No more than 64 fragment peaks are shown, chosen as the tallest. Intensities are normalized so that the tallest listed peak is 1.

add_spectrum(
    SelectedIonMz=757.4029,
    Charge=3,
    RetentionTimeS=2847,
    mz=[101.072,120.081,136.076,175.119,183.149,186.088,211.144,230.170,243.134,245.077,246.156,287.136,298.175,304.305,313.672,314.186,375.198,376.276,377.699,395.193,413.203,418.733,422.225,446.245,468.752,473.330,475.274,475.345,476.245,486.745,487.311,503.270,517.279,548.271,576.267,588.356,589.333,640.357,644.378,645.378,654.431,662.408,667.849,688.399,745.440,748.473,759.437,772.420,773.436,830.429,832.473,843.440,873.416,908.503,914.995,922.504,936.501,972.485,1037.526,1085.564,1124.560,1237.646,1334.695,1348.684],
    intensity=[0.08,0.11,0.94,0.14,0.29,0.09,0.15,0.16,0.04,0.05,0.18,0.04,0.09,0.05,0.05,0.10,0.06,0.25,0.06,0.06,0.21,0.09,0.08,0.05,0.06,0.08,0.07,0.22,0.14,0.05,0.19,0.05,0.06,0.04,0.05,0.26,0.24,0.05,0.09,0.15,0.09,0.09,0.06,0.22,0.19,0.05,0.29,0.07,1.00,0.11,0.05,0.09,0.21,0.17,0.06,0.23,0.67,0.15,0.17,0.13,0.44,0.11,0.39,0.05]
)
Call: [+229.1629]-SGLTGQYPLSDYAVLTEAR, near certain
Mods: a TMT 6/10/11-plex tag on the N-terminus; Calculated mass: 2269.1793 Da; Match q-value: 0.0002; Protein: Alpha-mannosidase (Man2a2, A0A0G2JWG1); Protein's organism: Rattus norvegicus; Neutral mass: 2269.187 Da; Stretches of unproven order: S1-L3
What each peak is: y1 (175.119); y2 (246.156); y3 (375.198); y4 (476.245); y5 (589.333); y6 (688.399); y7 (759.437); y8 (922.504); y9 (1037.526); y10 (1124.560); y11 (1237.646); y12 (1334.695); y12 2+ (667.849); b3 (487.311); b4 (588.356); b5 (645.378); b6 (773.436); b7 (936.501); b11 (1348.684); a6 (745.440); a7 (908.503); internal PL-CO (183.149); internal GQ (186.088); internal PL (211.144); internal TGQ (287.136); internal PLS (298.175); internal PLSD (413.203); internal PLSDY (576.267); immonium Q (101.072); immonium Y (136.076); cleaved tag (230.170)

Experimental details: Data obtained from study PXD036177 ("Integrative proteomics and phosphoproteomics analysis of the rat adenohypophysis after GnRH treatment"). Sample origin: Rattus norvegicus. Conditions of this sample: material: adenohypophysis; multiplexed conditions: negative control and GnRH (gonadorelin) treated. The sample was digested using trypsin. Measured on Q Exactive HF (HCD).